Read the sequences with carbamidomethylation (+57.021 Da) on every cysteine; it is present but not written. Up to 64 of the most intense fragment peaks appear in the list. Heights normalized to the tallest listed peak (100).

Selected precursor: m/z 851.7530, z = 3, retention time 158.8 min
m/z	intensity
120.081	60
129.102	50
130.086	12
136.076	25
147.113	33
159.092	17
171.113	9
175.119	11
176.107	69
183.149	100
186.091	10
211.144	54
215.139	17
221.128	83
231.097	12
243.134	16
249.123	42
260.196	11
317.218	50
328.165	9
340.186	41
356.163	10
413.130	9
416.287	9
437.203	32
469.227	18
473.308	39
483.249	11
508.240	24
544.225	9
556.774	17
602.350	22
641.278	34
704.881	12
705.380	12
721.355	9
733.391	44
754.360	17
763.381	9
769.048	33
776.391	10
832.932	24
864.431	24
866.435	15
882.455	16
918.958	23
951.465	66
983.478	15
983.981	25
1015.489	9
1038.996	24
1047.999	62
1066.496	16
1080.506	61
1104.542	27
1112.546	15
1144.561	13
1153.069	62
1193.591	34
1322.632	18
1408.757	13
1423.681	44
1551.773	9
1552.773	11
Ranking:
#1 FTPLEEGELKTDIESMMQ(+0.98)GVGLK - 0.99
Mods: deamidation on Q18 | Formula: C111H181N25O39S2 | Precursor error: -0.7 ppm | Intensity explained: 68% | Neutral mass: 2552.237 Da | Residues whose order the peaks leave open: F1-T2, G7-D12
Marked peaks: 147.113 is y1; 260.196 is y2; 317.218 is y3; 416.287 is y4; 473.308 is y5; 602.350 is y6; 733.391 is y7; 864.431 is y8; 951.465 is y9; 1080.506 is y10; 1193.591 is y11; 918.958 is y17^2; 983.478 is y18^2; 1047.999 is y19^2; 1104.542 is y20^2; 1153.069 is y21^2; 769.048 is y21^3; 249.123 is b2; 129.102 is y1-H2O; 130.086 is y1-NH3; 1038.996 is y19-H2O^2; 1144.561 is y21-NH3^2; 328.165 is b3-H2O; 221.128 is a2; 171.113 is internal GL; 183.149 is internal PL-CO; 211.144 is internal PL; 215.139 is internal LE-CO; 243.134 is internal LE; 340.186 is internal PLE; 469.227 is internal PLEE; 120.081 is Imm-F; 983.981 is y18^2 iso1

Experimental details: Conditions of this sample: organism: microbial mat metagenome (Epsilon- and Gammaproteobacteria); material: filamentous microbial biofilm; setting: shallow-water marine gas vent, about 3 m depth; extract: total protein, Laemmli buffer and urea, in-gel trypsin digest; method: label-free nanoLC-MS/MS, C18, Q Exactive HF, data-dependent acquisition. Proteolysis was carried out with trypsin.